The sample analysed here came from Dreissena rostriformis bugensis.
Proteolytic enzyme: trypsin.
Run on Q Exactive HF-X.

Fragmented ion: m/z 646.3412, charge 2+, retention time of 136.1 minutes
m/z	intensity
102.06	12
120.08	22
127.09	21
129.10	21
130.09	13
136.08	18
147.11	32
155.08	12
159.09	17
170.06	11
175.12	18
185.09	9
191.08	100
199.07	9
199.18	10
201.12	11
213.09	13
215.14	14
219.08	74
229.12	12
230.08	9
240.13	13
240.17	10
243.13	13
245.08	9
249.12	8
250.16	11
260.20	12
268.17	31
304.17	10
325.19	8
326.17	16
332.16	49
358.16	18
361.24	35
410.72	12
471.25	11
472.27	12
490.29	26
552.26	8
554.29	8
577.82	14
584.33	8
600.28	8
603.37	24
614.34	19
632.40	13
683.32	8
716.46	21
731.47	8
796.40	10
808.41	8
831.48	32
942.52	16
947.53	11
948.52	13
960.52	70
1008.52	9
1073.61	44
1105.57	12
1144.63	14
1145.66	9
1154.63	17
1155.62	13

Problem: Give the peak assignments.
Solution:
147.11	y1 +K
260.20	y2 +L
361.24	y3 +T
490.29	y4 +E
603.37	y5 +L
716.46	y6 +L
831.48	y7 +D
960.52	y8 +E
1073.61	y9 +L
219.08	b2 +M[+15.9949]A
332.16	b3 +L
129.10	y1-H2O
130.09	y1-NH3
472.27	y4-H2O
942.52	y8-H2O
155.08	b2-CH4SO
268.17	b3-CH4SO
191.08	a2
304.17	a3
614.34	prec-CH4SO++
201.12	internal DL-CO
215.14	internal TL
229.12	internal DL
243.13	internal LE
245.08	internal ED
358.16	internal LED
471.25	internal LEDL
102.06	imm E

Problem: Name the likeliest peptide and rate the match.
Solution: M[+15.9949]ALEDLLETLK (prob. 99%)

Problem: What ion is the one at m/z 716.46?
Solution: Identity of m/z 716.46: y6 - the last 6 residues (LLETLK), charge 1+.

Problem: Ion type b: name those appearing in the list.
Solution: b2 and b3.

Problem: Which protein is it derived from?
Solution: T-complex protein 1 subunit gamma (DPMN_107594, A0A9D4K767, Dreissena polymorpha), residues 127 to 137 (other genes whose proteins hold it: 1).